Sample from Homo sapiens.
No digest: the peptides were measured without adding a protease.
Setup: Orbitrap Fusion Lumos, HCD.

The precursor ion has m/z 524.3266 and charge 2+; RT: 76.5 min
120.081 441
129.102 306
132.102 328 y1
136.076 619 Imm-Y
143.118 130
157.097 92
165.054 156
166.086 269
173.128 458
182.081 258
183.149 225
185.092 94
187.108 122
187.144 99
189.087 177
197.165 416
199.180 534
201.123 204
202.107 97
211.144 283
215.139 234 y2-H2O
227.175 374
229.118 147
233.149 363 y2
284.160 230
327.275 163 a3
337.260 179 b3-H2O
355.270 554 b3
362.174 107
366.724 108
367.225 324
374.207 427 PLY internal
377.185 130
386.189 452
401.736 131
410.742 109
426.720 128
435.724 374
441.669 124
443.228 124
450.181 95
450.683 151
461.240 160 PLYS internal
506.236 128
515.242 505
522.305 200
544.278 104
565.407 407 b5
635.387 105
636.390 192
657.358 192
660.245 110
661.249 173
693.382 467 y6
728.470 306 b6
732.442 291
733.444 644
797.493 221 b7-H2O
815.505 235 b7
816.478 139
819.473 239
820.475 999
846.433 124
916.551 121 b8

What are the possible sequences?
KIIPLYSTL
How sure: 99%
Other possibilities: none found

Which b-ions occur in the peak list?
b3, b5, b6, b7 and b8.